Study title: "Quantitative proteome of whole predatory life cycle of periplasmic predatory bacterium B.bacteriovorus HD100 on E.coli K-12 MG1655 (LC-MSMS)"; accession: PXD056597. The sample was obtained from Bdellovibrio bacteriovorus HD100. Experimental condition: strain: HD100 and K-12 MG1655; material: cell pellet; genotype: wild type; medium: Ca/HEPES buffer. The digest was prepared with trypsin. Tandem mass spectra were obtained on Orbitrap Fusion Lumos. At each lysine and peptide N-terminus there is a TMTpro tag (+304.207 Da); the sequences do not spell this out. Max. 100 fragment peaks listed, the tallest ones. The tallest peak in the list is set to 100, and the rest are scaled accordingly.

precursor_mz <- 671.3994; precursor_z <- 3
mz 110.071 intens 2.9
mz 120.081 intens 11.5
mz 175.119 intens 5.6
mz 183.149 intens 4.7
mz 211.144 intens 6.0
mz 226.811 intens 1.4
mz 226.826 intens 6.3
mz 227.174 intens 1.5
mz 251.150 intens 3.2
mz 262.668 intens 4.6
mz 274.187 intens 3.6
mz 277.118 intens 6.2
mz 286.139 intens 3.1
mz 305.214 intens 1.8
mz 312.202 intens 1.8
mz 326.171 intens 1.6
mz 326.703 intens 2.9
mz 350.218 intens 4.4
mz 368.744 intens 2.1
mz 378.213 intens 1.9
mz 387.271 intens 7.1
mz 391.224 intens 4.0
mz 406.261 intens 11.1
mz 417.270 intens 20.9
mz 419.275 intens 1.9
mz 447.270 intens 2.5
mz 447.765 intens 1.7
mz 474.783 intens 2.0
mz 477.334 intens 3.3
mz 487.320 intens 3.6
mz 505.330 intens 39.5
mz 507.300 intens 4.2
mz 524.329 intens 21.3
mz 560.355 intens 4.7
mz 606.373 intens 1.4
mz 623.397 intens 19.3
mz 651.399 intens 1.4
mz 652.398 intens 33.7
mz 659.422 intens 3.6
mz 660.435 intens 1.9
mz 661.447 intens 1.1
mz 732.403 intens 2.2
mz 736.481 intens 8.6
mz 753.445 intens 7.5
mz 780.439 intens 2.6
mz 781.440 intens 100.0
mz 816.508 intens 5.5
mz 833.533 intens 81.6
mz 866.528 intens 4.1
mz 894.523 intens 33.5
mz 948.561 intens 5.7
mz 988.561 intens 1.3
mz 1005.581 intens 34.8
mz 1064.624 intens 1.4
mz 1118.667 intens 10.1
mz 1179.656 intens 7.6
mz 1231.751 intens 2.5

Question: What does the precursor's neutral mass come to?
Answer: Taking the proton mass 1.00728 off the m/z and then multiplying by 3 gives 2011.176 Da.

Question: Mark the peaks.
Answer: {"175.119": "y1 +R", "274.187": "y2 +V", "387.271": "y3 +L", "524.329": "y4 +H", "262.668": "y4^2+", "623.397": "y5 +V", "312.202": "y5^2+", "736.481": "y6 +L", "368.744": "y6^2+", "833.533": "y7 +P", "417.270": "y7^2+", "948.561": "y8 +D", "474.783": "y8^2+", "1005.581": "y9 +G", "1118.667": "y10 +L", "1231.751": "y11 +L", "406.261": "b1 +T", "505.330": "b2 +V", "652.398": "b3 +F", "781.440": "b4 +E", "894.523": "b5 +L", "1064.624": "b7 +LG", "1179.656": "b8 +D", "507.300": "y4-17", "606.373": "y5-17", "816.508": "y7-17", "988.561": "y9-17", "487.320": "b2-18", "477.334": "a2", "753.445": "a4", "866.528": "a5", "183.149": "internal-PL-28", "211.144": "internal-PL", "227.174": "internal-LL", "251.150": "internal-HL", "277.118": "internal-FE", "286.139": "internal-LGD", "326.171": "internal-DPL", "350.218": "internal-LVH", "447.270": "internal-PLVH", "560.355": "internal-PLVHL", "659.422": "internal-PLVHLV", "110.071": "Imm-H", "120.081": "Imm-F", "305.214": "whole tag"}

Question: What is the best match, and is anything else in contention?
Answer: TVFELLGDPLVHLVR, almost certain